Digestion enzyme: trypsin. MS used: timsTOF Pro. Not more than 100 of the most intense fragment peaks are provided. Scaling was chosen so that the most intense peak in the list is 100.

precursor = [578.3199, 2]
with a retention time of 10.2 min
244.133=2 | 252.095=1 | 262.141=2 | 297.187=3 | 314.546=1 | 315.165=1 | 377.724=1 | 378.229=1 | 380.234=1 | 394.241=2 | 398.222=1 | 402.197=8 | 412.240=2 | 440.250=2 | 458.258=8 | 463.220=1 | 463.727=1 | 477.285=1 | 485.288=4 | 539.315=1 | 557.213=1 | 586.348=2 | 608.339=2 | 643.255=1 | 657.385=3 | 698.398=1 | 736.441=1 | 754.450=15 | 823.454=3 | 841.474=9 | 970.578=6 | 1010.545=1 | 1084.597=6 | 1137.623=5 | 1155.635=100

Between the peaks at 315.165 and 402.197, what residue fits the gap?
Between the peaks lies a gap of 87.032, matching serine (S), for which the residue mass is 87.032.

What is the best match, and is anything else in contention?
#1 ADKSPAKPVDK - 0.99

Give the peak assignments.
244.13 -> y2-H2O, 262.14 -> y2, 315.17 -> b3, 377.72 -> y7^2, 394.24 -> internal PAKP, 398.22 -> b8^2, 402.20 -> b4, 412.24 -> y8-H2O^2, 440.25 -> y4-H2O, 458.26 -> y4, 485.29 -> y9^2, 586.35 -> y5, 608.34 -> internal PAKPVD, 657.39 -> y6, 736.44 -> y7-H2O, 754.45 -> y7, 823.45 -> y8-H2O, 841.47 -> y8, 1084.60 -> y10, 1155.64 -> precursor

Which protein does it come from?
Zinc-dependent metalloprotease, MMP subfamily 2 (CCNA_03467, A0A0H3CF07), residues 25 to 35.

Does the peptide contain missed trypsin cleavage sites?
Cleavage was missed after K3, for a total of 1.

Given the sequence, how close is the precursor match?
Error in ppm: -3.7 (calculated m/z 578.3220).

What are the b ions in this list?
b3, b4 and b8.